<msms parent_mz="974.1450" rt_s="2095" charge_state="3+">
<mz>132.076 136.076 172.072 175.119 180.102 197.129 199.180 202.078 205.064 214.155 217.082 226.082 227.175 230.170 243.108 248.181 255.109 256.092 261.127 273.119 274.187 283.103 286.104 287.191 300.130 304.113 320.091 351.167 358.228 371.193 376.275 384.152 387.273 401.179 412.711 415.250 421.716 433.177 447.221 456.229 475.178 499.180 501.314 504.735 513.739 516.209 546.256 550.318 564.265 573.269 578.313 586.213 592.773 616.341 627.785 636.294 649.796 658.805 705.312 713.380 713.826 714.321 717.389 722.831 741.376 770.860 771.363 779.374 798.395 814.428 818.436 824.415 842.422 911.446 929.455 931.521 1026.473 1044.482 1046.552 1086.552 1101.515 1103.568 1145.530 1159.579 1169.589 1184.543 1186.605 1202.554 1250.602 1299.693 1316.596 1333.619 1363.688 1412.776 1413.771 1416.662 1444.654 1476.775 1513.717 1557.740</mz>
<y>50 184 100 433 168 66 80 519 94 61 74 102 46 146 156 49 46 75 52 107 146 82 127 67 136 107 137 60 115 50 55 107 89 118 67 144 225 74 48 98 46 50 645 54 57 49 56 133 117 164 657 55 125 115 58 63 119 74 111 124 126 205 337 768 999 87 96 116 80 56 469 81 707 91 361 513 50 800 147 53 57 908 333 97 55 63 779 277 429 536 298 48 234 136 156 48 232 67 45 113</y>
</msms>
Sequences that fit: {"[TMT6plex]-GAGYYTSDTGNQLIM[Oxidation]GDLTTDNLVR": "99%"}
Modified residues: a TMT 6/10/11-plex tag on the N-terminus and oxidation on M15; Calculated monoisotopic mass: 2919.4123 Da; Error: +0.3 ppm; Matched intensity: 74%; Bond coverage: 24 of 24; Protein match: RagB/SusD family nutrient uptake outer membrane protein (EU348_04205, A0A411DJG9)
Peak labels:
ion	m/z
b5	741.38
y10	1103.57
b8	1044.48
y11-CH4SO	1186.61
b6	842.42
b4	578.31
y4	501.31
y12-CH4SO	1299.69
y8	931.52
y7	818.44
y1	175.12
y11	1250.60
b7	929.46
y6	717.39
b9	1145.53
b11	1316.60
b10	1202.55
y12	1363.69
b12	1444.65
immonium Y	136.08
int(NQ)	243.11
y13-CH4SO iso1	1413.77
y9	1046.55
intact tag	230.17
y2	274.19
b3	415.25
int(M[Oxidation]GD)	320.09
int(GNQ)	300.13
y13-CH4SO	1412.78
a4	550.32
int(TSD-H2O)	286.10
a5	713.38
int(TGNQ)	401.18
y5	616.34
b2	358.23
b13	1557.74
int(TGN)	273.12
int(TSD)	304.11
int(GN)	172.07
int(M[Oxidation]G)	205.06
b7-H2O	911.45
y3	387.27
b6-H2O	824.42
int(LI-CO)	199.18
int(DT)	217.08
int(IM[Oxidation]GD)	433.18
y13	1476.78
b1	287.19
b10-H2O	1184.54
a6	814.43
int(IM[Oxidation])	261.13
b8-H2O	1026.47
a12	1416.66
int(TGN-H2O)	255.11
int(LI)	227.18

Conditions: Sample from Chryseobacterium sp. P567. Cleaved with trypsin. Measured on Orbitrap Exploris 480 (HCD).